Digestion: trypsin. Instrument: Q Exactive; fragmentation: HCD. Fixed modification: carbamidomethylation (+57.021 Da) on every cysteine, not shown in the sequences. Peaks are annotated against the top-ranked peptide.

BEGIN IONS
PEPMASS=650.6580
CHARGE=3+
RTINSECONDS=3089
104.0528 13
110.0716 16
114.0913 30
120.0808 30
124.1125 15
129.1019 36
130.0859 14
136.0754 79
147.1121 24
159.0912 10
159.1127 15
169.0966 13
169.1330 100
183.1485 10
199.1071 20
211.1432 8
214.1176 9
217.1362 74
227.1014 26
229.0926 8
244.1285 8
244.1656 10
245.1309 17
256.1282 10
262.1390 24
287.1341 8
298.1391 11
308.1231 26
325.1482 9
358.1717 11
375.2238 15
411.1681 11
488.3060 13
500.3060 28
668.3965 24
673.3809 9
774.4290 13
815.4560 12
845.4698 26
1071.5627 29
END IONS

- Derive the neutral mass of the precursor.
  Subtract 1.00728 from the m/z and multiply the result by 3: 1948.952 Da.

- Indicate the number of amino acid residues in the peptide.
  It contains 18 residues.

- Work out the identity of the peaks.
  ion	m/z
y1	147.11
y2	262.14
y3	375.22
y4	488.31
y6	673.38
y7	774.43
y8	845.47
y10	1071.56
b2	245.13
y1-H2O	129.10
y1-NH3	130.09
y2-H2O	244.13
a2	217.14
int. PE-CO	199.11
int. VN	214.12
int. PE	227.10
int. NN	229.09
int. ATN	287.13
int. PEA	298.14
int. SGY	308.12
int. ATNA	358.17
immonium M	104.05
immonium Y	136.08

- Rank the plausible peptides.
  IMSGYVNNPEATNALIDK
Probability: 99%

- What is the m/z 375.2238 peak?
  The ion observed at m/z 375.2238 is y3. It represents the last 3 residues (IDK), charge 1+.

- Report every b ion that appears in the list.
  b2.

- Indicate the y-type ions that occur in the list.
  y1, y2, y3, y4, y6, y7, y8 and y10.